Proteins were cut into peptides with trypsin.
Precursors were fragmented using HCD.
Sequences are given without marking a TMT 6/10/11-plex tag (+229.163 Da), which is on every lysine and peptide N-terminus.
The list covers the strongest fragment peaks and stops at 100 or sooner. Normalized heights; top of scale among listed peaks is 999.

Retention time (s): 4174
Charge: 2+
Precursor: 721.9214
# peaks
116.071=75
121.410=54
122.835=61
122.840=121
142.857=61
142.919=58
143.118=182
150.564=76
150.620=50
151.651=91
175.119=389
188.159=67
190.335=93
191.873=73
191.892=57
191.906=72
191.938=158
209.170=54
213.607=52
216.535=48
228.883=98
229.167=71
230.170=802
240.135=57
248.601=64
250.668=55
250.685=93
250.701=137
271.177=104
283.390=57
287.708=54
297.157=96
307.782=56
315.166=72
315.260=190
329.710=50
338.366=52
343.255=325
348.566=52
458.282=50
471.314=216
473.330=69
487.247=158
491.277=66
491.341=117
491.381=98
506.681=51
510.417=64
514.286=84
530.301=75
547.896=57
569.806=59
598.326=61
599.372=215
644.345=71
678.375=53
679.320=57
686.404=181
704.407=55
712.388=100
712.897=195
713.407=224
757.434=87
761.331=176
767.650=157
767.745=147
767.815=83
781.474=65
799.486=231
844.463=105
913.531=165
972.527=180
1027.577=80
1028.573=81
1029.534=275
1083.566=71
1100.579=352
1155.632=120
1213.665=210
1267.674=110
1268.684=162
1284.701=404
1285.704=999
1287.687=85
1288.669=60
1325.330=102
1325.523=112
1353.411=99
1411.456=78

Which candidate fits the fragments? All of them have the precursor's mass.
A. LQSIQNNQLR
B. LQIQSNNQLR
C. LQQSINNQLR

Option C.

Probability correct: 0.99
Annotation: y1 175.119, tag ion 230.170, y2-NH3 271.177, int(SIN-H2O) 297.157, int(SIN) 315.166, a1 315.260, b1 343.255, b2 471.314, y4 530.301, b3 599.372, y5 644.345, b4 686.404, p-NH3²⁺ 713.407, y6 757.434, b5-H2O 781.474, b5 799.486, y7 844.463, b6 913.531, y8 972.527, b7 1027.577, b7+i 1028.573, y9-NH3 1083.566, y9 1100.579, b8 1155.632